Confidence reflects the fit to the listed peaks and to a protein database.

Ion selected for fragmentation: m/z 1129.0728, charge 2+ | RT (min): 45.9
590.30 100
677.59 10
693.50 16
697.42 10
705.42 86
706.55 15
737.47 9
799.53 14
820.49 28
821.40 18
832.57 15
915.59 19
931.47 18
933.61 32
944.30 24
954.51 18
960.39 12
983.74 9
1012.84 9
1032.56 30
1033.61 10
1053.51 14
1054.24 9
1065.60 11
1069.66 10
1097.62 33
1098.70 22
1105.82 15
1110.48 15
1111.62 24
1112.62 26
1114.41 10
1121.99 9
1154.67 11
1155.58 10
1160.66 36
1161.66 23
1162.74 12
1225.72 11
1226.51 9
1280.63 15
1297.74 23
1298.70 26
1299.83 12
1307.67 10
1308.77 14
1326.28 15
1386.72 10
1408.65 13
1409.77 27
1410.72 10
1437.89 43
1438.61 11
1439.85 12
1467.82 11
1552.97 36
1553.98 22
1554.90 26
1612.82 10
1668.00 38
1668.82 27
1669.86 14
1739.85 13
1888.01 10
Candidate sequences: {"LKEFGAWQHGAVIDDASGLSR": "99%"}
Modifications: none; Molecular formula: C100H153N29O31; Monoisotopic mass: 2256.1287 Da; Bonds covered: 11 of 20; Measured neutral mass: 2256.131 Da; Order not fixed by the main ion series: L1-E3, G5-W7, A16-R21
Interpreted peaks: 590.30 y6; 705.42 y7; 706.55 y7 iso1; 820.49 y8; 821.40 y8 iso1; 832.57 b7; 915.59 y9-H2O; 933.61 y9; 944.30 y18^2; 1032.56 y10; 1033.61 y10 iso1; 1069.66 a9; 1097.62 b9; 1098.70 b9 iso1; 1154.67 b10; 1155.58 b10 iso1; 1160.66 y12; 1161.66 y12 iso1; 1225.72 b11; 1297.74 y13; 1307.67 b12-NH3; 1437.89 b13; 1552.97 b14; 1553.98 b14 iso1; 1668.00 b15; 1668.82 b15 iso1; 1739.85 y17

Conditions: Origin (species): Cutibacterium granulosum DSM 20700. Digestion protease: trypsin. Setup: Orbitrap Fusion Lumos, CID. Low-resolution MS/MS; allow 0.5 m/z on fragment masses.